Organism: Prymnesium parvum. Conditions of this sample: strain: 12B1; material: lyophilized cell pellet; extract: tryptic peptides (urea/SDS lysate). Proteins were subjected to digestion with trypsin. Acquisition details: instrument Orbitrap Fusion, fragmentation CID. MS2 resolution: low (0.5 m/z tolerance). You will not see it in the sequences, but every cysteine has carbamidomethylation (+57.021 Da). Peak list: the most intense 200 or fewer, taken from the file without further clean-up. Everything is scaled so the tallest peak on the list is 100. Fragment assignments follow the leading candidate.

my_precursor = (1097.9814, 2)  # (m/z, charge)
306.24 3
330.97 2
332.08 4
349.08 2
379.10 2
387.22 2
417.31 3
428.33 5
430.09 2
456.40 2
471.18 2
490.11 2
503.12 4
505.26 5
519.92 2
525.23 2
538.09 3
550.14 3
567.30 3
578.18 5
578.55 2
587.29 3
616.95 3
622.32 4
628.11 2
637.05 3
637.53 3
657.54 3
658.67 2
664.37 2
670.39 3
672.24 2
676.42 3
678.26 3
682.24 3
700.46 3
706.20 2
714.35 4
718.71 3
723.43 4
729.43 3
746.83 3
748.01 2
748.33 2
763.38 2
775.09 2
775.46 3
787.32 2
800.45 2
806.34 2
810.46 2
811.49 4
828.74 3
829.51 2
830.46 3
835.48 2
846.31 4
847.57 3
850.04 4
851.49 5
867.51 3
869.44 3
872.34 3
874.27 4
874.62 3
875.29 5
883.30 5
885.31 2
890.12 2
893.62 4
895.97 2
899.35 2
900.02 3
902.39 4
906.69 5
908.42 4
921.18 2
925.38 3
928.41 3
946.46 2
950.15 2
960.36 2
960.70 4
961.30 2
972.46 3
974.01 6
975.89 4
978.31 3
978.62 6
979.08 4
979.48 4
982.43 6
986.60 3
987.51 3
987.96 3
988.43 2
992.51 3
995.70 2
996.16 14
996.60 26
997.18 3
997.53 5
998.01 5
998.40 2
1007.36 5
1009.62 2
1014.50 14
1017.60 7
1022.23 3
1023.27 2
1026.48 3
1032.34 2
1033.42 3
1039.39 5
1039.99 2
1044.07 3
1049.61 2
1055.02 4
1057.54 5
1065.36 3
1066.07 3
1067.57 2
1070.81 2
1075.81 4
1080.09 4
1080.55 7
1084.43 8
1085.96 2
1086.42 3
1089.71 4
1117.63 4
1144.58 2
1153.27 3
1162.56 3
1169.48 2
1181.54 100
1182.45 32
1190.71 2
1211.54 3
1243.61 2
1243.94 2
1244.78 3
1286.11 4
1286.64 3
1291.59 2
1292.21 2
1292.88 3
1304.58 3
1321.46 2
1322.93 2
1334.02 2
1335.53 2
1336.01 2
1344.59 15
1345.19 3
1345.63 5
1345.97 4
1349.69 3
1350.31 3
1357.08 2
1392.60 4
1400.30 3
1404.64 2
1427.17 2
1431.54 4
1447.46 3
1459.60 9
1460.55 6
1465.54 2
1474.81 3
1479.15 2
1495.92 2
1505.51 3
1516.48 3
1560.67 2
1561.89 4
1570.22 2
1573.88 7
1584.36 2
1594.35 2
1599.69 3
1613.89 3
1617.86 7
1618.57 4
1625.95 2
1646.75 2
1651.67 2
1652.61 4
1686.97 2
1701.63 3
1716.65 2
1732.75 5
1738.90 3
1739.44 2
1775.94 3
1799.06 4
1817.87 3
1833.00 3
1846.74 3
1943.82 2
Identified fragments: 567.30 [y_5], 714.35 [y_6], 874.27 [y_7], 1181.54 [y_10], 1344.59 [y_11], 1459.60 [y_12], 1560.67 [y_13], 1732.75 [y_15], 1014.50 [b_9], 1599.69 [y_14-H2O], 996.60 [b_9-H2O], 1943.82 [b_17-H2O], 1182.45 [y_10 isotope], 1460.55 [y_12 isotope]
Likeliest peptide: TFTIDGTDYPPLCM[Oxidation]GFESK
Estimated confidence: near certain
PTMs: oxidation on M14; Chemical formula: C97H143N21O33S2; Precursor mass error: -5.3 ppm; Matched intensity: 28%; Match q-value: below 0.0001; Protein match: Uncharacterized protein (AB1Y20_015623, A0AB34K125); Position in protein: 189-207; Species: Prymnesium parvum; Order not fixed by the main ion series: T1-I4, D5-G6, P10-L12, G15-K19